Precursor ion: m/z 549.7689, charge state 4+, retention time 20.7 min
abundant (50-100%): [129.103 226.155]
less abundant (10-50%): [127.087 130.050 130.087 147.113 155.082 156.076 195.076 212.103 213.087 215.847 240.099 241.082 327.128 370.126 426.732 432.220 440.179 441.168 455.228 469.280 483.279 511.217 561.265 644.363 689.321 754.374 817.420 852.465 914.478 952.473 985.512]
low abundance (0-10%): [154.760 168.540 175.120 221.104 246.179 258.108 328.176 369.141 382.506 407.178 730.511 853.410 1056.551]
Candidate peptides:
1. QEEAAPKQEEAAPKQEQER, probability 99%
Explained intensity: 39%
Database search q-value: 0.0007
Neutral mass: 2195.046 Da
Explained peaks: y1 175.120; b2-H2O 240.099; b2-NH3 241.082; b2 258.108; b3-H2O 369.141; b3-NH3 370.126; y3 432.220; b4-H2O 440.179; b4-NH3 441.168; b5-H2O 511.217; y4 561.265; y5 689.321; b7 754.374; y6 817.420; y7 914.478; y8 985.512; y9 1056.551

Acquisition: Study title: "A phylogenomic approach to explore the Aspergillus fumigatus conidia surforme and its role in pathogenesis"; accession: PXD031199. Trypsin shaving of 1e9 conidia for 5 min at 37 C, filtered, acidified, dried; nanoLC (C18, 90 min gradient) on Q Exactive HF, Top15 DDA, positive mode. Recorded for this sample: material: conidial surface peptides (trypsin shaving); medium: potato dextrose agar. Digestion was done with trypsin. Acquired on Q Exactive HF.